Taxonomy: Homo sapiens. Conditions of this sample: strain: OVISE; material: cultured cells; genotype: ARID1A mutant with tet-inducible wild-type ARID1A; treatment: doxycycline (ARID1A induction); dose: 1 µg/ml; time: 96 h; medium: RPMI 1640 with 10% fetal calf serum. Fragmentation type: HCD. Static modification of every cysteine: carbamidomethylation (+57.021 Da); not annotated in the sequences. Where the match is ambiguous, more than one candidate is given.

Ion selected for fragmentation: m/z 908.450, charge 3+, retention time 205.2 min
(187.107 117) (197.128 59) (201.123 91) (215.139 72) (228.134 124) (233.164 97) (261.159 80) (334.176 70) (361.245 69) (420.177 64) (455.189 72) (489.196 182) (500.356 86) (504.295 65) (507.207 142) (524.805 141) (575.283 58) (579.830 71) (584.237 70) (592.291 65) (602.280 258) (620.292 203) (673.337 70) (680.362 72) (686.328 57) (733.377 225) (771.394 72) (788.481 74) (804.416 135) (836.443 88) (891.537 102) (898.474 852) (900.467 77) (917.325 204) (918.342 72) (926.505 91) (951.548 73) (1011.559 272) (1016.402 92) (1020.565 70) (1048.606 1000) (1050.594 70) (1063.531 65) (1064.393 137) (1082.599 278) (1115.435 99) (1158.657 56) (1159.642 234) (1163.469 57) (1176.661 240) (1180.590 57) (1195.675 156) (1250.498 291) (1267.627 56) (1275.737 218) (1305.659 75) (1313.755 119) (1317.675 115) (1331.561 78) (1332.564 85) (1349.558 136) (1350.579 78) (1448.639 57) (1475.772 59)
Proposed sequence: SVFPNQDEMSDVVVQPYNSLLTLK
Conf.: 90%
Alternative assignments: -
Chemical formula: C121H191N29O40S | Matched intensity: 37% | Precursor neutral mass: 2722.328 Da | Order taken from the database: S1-V2, P4-Q6, D7-D11, N18-L21, T22-K24
Ions assigned: 187.107: b2, 334.176: b3, 361.245: y3, 455.189: internal PNQD, 524.805: y9^2, 575.283: internal PYNSL, 579.830: y10-18^2, 673.337: b6, 788.481: y7, 951.548: y8, 1048.606: y9, 1158.657: y10-18, 1159.642: y10-17, 1176.661: y10, 1250.498: b11, 1275.737: y11, 1331.561: b12-18, 1332.564: b12-18 isotope, 1349.558: b12, 1448.639: b13